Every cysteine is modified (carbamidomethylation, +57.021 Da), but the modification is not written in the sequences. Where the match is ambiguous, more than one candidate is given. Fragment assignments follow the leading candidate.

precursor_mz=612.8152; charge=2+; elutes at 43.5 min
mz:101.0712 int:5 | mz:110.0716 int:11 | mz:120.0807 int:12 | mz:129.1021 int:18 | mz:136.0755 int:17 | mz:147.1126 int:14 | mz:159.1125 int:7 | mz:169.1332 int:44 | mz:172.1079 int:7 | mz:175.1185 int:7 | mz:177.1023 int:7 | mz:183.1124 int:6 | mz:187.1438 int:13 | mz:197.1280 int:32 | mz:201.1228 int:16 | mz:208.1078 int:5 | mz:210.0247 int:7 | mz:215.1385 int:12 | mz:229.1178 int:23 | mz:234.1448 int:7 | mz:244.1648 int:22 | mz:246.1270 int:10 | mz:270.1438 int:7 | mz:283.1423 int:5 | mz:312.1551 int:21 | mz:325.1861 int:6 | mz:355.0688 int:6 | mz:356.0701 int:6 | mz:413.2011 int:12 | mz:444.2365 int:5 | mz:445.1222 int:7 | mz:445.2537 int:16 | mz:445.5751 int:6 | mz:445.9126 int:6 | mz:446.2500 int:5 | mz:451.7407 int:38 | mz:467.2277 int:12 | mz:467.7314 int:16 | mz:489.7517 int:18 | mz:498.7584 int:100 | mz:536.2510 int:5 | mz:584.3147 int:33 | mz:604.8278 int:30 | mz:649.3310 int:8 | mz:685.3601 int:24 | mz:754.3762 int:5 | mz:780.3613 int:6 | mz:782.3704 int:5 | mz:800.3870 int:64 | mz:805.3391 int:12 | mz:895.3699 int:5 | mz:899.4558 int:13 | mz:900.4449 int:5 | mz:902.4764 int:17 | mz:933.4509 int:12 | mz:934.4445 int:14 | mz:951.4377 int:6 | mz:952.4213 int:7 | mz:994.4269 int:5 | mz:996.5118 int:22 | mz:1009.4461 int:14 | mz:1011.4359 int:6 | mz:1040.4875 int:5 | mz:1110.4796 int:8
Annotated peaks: y(9)^2 at 498.7584, y(7) at 800.3870, y(5) at 584.3147, y(6) at 685.3601, b(2) at 229.1178, y(9) at 996.5118, DPV internal at 312.1551, y(9)-H2O^2 at 489.7517, a(2) at 201.1228, y(8) at 899.4558, PVDT internal at 413.2011, y(1) at 175.1185, y(7)-H2O at 782.3704
Ranking:
1) LDPVDTPNPTR: very strong, 99%
Mods: none; Monoisotopic mass: 1223.6146 Da; Precursor mass error: +1.0 ppm; Matched intensity: 39%; Bond coverage: 6 of 10; From protein: Antileukoproteinase (SLPI, P03973); Taxon: Homo sapiens

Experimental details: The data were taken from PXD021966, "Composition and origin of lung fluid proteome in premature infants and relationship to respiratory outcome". Source organism: Homo sapiens. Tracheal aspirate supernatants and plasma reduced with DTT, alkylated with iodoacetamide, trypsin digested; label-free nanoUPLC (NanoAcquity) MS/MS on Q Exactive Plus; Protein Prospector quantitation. Sample conditions: material: tracheal aspirate; clinical group: intubated premature infant with lung injury. Protease used: trypsin. The spectra were recorded with HCD fragmentation.